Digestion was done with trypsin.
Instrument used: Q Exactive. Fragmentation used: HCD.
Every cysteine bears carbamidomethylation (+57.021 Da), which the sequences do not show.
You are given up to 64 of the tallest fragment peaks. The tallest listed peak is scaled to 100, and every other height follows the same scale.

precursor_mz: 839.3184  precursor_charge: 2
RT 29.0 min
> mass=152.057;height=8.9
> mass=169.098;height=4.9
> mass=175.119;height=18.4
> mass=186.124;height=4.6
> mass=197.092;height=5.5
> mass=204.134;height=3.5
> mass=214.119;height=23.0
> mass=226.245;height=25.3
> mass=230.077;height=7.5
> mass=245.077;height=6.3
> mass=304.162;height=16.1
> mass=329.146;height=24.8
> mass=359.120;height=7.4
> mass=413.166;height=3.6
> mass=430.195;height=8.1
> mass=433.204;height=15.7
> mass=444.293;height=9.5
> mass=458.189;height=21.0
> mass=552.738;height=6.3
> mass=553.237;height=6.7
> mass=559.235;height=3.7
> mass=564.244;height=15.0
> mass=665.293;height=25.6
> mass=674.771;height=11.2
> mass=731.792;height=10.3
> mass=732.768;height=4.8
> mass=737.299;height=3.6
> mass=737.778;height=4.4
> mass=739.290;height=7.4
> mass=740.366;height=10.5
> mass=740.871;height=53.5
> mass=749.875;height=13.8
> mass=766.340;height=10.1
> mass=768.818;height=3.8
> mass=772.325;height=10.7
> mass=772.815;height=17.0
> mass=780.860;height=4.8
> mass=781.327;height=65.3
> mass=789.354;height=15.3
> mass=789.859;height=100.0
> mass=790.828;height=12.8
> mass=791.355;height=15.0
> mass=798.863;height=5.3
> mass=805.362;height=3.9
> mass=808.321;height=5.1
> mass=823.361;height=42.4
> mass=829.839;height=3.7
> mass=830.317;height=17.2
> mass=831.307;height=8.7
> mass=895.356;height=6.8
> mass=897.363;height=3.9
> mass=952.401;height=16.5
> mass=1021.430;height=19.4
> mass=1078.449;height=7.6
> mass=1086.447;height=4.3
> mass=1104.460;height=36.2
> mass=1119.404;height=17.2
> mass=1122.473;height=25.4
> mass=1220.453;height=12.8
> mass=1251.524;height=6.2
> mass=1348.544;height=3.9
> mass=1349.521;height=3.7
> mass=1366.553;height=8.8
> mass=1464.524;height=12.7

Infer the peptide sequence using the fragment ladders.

The precursor, m/z 839.3184 with charge state 2+, has neutral mass 1676.622 Da.

y series, read from the C-terminus, starting from water plus a proton (19.018):
y1 175.119: +156.101 = R
y2 304.162: +129.043 = E
y3 433.204: +129.042 = E
y4 564.244: +131.040 = M
y5 665.293: +101.049 = T
y6 766.340: +101.047 = T
y7 823.361: +57.021 = G
y8 952.401: +129.040 = E
y9 1119.404: +167.003 = S(+79.97)
y10 1220.453: +101.049 = T
y12 1464.524: +244.071 = a mass that would fit D + E, or M(+15.99) + P
The last y ion falls 213.11 short of MH+, which corresponds to a mass that would fit G + R, or N + V

b ladder, starting at 1.007 for a proton, read from the N-terminus:
b2 214.119: +213.112 = a mass that would fit G + R, or N + V
b3 329.146: +115.027 = D
b4 458.189: +129.043 = E
b5 559.235: +101.046 = T

Putting the steps together: [gap 213.112]DETS(+79.97)EGTTMEER. This is not a full sequence.

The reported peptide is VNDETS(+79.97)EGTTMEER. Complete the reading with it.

VN accounts for the 213.112 gap (calc. 213.111).
Peptide mass: 1676.624 Da (calculated).

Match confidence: 0.99
Annotated peaks: 823.361 y7+; 665.293 y5+; 1122.473 y10-H3PO4+; 329.146 b3+; 214.119 b2+; 458.189 b4+; 1021.430 y9-H3PO4+; 175.119 y1+; 1119.404 y9+; 830.317 parent-H2O++; 952.401 y8+; 304.162 y2+; 433.204 y3+; 564.244 y4+; 1220.453 y10+; 1464.524 y12+; 766.340 y6+; 1366.553 y12-H3PO4+; 430.195 a4+; 230.077 int. ND; 359.120 int. NDE; 245.077 int. DE; 1251.524 y11-H3PO4+; 197.092 b2-NH3+; 732.768 y12++; 186.124 a2+; 559.235 b5+